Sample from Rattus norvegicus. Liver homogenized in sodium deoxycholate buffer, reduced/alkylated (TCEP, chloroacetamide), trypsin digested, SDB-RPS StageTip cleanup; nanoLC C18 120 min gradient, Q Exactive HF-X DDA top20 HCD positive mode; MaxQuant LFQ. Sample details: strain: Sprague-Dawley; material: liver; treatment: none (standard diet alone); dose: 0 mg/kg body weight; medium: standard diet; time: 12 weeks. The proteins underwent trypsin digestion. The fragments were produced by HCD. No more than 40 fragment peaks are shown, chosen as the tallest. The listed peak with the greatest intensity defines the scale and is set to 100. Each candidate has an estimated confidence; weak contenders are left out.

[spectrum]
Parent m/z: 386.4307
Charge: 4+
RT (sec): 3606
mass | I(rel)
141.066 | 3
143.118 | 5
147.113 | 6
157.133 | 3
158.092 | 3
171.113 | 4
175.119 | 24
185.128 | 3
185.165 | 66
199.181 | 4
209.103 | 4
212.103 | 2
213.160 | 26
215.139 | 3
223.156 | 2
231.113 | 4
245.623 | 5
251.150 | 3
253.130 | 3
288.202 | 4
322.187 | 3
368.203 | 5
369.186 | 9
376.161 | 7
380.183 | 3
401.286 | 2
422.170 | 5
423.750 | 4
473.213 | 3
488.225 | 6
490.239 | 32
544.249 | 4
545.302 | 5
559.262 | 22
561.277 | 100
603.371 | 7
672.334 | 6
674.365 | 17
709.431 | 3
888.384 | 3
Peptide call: unidentified